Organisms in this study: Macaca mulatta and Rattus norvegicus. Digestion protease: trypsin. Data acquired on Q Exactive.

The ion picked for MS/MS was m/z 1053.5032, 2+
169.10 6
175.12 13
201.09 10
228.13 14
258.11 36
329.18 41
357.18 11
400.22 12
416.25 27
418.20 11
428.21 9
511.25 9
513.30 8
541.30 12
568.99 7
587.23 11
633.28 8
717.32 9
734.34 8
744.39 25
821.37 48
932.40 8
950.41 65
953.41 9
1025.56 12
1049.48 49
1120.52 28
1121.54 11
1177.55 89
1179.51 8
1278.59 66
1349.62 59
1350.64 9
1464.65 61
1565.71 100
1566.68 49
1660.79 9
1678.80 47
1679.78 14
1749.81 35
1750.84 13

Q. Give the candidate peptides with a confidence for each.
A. AEGVALTN(deam)ATGAVESTSQAGDR (almost certain)

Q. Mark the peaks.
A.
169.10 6 ?
175.12 13 y1
201.09 10 b2
228.13 14 int GVA
258.11 36 b3
329.18 41 a4
357.18 11 b4
400.22 12 a5
416.25 27 ?
418.20 11 y4
428.21 9 b5
511.25 9 ?
513.30 8 a6
541.30 12 b6
568.99 7 ?
587.23 11 ?
633.28 8 ?
717.32 9 y7-17
734.34 8 y7
744.39 25 ?
821.37 48 y8
932.40 8 y9-18
950.41 65 y9
953.41 9 ?
1025.56 12 ?
1049.48 49 y10
1120.52 28 y11
1121.54 11 ?
1177.55 89 y12
1179.51 8 ?
1278.59 66 y13
1349.62 59 y14
1350.64 9 ?
1464.65 61 y15
1565.71 100 y16
1566.68 49 ?
1660.79 9 y17-18
1678.80 47 y17
1679.78 14 ?
1749.81 35 y18
1750.84 13 ?

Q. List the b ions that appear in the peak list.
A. b2, b3, b4, b5 and b6.

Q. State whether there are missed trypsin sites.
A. None present.